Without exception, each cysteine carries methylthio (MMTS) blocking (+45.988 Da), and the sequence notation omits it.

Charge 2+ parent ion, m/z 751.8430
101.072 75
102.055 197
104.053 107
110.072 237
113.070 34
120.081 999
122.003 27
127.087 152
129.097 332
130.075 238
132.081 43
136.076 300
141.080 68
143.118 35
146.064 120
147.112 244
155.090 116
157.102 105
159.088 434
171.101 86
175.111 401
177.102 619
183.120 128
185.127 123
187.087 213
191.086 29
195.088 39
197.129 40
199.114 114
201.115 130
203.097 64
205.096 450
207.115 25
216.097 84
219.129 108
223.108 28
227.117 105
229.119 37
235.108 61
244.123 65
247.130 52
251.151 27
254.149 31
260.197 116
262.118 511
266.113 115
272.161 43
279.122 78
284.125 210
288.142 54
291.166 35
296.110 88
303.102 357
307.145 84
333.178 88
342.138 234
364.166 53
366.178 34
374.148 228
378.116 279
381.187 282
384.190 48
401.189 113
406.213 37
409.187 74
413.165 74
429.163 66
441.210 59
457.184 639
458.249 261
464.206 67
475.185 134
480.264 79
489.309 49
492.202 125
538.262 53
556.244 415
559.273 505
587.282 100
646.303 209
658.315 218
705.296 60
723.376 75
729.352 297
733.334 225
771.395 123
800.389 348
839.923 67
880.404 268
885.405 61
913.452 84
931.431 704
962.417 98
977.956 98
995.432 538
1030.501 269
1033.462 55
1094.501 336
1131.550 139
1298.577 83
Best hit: GFGFVDFSSPEDAK
ID confidence: confident
PTMs: none
Precursor error: -0.7 ppm
Cleavages seen: 10 of 13
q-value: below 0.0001
Labelled peaks: immonium F at 120.081; a2 at 177.102; y9 at 995.432; b3 at 262.118; y5 at 559.273; b2 at 205.096; y10 at 1094.501; y8 at 880.404; y1 at 147.112; y7 at 733.334; b2-H2O at 187.087; y6 at 646.303; immonium E at 102.055; y3 at 333.178; y12 at 1298.577; b4 at 409.187; internal-PEDA at 413.165; internal-SPED at 429.163

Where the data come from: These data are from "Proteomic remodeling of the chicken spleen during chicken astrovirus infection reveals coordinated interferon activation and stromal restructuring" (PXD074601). Sampled organism(s): Gallus gallus. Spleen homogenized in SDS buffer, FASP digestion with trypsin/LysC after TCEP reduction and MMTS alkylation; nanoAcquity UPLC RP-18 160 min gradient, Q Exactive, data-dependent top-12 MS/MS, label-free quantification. Experimental condition: strain: specific-pathogen-free White Leghorn; material: spleen; time: 4 days post-infection. Enzyme: trypsin. MS instrument: Q Exactive.